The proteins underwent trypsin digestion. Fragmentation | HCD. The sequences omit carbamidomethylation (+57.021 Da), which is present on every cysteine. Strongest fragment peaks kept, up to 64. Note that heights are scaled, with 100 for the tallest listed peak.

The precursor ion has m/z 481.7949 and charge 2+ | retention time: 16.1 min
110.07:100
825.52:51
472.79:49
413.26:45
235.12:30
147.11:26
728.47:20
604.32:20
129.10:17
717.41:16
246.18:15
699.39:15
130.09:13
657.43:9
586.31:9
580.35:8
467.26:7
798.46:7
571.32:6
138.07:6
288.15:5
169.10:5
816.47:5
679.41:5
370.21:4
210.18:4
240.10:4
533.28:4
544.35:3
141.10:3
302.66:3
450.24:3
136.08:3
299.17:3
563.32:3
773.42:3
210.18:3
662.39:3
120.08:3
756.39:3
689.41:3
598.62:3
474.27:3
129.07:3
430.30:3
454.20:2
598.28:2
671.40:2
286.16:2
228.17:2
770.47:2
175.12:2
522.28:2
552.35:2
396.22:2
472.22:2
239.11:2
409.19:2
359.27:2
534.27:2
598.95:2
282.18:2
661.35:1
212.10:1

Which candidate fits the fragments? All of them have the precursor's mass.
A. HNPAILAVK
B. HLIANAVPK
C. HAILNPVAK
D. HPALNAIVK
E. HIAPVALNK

Result: D, HPALNAIVK. Matches (b and y ions) = 8 for A, 4 for B, 4 for C, 15 for D and 5 for E.

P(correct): 99%
Peak identities:
147.11: y1
246.18: y2
359.27: y3
430.30: y4
544.35: y5
657.43: y6
728.47: y7
825.52: y8
413.26: y8²⁺
235.12: b2
533.28: b5
604.32: b6
302.66: b6²⁺
717.41: b7
816.47: b8
129.10: y1-H2O
130.09: y1-NH3
228.17: y2-H2O
288.15: b3-H2O
586.31: b6-H2O
699.39: b7-H2O
798.46: b8-H2O
689.41: a7
472.79: precursor-H2O²⁺
141.10: internal PA-CO
169.10: internal PA
282.18: internal PAL
299.17: internal ALN
370.21: internal ALNA
396.22: internal PALN
467.26: internal PALNA
580.35: internal PALNAI
110.07: immonium H